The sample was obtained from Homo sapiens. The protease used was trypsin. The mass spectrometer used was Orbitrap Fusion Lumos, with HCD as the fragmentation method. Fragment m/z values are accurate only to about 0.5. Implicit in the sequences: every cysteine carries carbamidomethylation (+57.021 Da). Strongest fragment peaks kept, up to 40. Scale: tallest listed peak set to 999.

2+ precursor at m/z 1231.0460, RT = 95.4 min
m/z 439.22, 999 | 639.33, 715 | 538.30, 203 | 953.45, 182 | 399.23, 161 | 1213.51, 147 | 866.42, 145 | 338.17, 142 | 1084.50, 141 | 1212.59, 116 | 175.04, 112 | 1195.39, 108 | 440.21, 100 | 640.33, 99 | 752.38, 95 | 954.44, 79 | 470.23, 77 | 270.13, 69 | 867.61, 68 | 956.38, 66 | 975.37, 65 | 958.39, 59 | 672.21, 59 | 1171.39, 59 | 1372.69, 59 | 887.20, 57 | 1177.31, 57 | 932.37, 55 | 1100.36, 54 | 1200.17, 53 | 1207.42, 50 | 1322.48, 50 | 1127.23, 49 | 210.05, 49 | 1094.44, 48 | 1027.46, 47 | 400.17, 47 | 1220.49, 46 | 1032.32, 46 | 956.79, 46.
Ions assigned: 175.04 -> y1 +R | 338.17 -> y2 +Y | 439.22 -> y3 +T | 538.30 -> y4 +V | 639.33 -> y5 +T | 752.38 -> y6 +I | 866.42 -> y7 +N | 953.45 -> y8 +S | 1084.50 -> y9 +M | 1212.59 -> y10 +Q | 1372.69 -> y11 +C | 932.37 -> y15²⁺ | 270.13 -> b2 +(+43.01)-LI | 399.23 -> b3 +E | 470.23 -> b4 +A | 975.37 -> b8 | 958.39 -> b8-NH3 | 400.17 -> b3 isotope | 440.21 -> y3 isotope | 640.33 -> y5 isotope | 867.61 -> y7 isotope | 954.44 -> y8 isotope
Candidate: (+43.01)-LIEAEDNM(+15.99)NCQMSNITVTYR (0.80)
Observed mass: 2460.077 Da